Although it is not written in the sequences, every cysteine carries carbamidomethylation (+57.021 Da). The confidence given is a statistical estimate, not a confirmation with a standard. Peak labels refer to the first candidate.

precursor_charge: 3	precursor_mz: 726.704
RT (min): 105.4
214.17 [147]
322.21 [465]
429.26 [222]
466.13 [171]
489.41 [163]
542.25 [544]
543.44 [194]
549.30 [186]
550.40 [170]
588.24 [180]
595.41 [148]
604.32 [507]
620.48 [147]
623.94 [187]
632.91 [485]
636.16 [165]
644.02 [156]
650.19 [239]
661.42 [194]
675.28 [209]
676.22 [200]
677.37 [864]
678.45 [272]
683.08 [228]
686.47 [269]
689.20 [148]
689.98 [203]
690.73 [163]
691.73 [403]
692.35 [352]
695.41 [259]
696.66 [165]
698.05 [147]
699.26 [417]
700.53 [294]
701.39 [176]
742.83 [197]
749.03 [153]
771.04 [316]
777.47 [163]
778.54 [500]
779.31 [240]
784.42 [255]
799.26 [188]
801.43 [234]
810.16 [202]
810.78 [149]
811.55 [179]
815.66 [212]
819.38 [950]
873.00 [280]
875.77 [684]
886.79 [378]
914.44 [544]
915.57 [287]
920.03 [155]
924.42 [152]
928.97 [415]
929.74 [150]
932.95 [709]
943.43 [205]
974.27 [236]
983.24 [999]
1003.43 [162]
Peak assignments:
y2 +FR 322.21
y4 +NL 549.30
y5 +A 620.48
y6 +G 677.37
y7 +T 778.54
y12(2+) 604.32
y13(2+) +G 632.91
y16(2+) +CVI 819.38
y17(2+) +L 875.77
y18(2+) +N 932.95
y19(2+) +T 983.24
b2 +[Carbamyl]-GI 214.17
b4 +TN 429.26
b5 +L 542.25
b7 +CV 801.43
b8 +I 914.44
b17(2+) 815.66
b19(2+) +NL 928.97
b16-H2O(2+) 771.04
b19-H2O(2+) 920.03
b5 M+1 543.44
y6 M+1 678.45
b8 M+1 915.57
Hits:
#1 [Carbamyl]-GITNLCVIGGDGSLTGANLFR (confidence 75%)
#2 [Carbamyl]-GITNLCVIGGDGSLTGANIFR (confidence 10%)
#3 another sequence or form (confidence 15%)
Mass alone cannot separate the I and L versions.
Neutral mass: 2177.090 Da

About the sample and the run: The sample is from Homo sapiens. Experimental condition: strain: 38HK (HPV38 E6/E7-transformed keratinocytes); material: nuclear protein extract; extract: tandem affinity purification (IgG then calmodulin). The protease used was trypsin. Note that the data were acquired on LTQ Orbitrap Elite with CID fragmentation. The fragment scans are low resolution (about ±0.5 m/z).